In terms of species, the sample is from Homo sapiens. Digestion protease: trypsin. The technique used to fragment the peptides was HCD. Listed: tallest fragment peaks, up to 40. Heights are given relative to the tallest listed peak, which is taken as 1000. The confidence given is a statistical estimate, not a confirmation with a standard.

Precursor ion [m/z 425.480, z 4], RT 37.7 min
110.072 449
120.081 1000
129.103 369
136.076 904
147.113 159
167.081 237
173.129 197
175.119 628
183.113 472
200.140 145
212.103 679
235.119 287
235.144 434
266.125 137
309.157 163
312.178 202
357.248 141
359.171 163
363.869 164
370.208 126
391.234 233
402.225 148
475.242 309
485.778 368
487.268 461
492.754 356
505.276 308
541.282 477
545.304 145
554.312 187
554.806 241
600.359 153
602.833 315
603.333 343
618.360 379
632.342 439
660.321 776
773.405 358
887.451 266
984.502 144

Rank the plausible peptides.
KQFTLPPNLGQYHR (prob. 0.90)

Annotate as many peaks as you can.
- 110.07: imm H
- 120.08: b2-H2O^2+
- 136.08: imm Y
- 175.12: y1
- 212.10: int. PN
- 309.16: int. PPN
- 312.18: y2
- 475.24: y3
- 487.27: b4-H2O
- 492.75: y8^2+
- 505.28: b4
- 541.28: y9^2+
- 618.36: b5
- 660.32: y5
- 773.41: y6
- 887.45: y7
- 984.50: y8

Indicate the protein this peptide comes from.
Dedicator of cytokinesis protein 8 (DOCK8, Q8NF50), residues 26 to 39.

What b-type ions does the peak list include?
b4 and b5.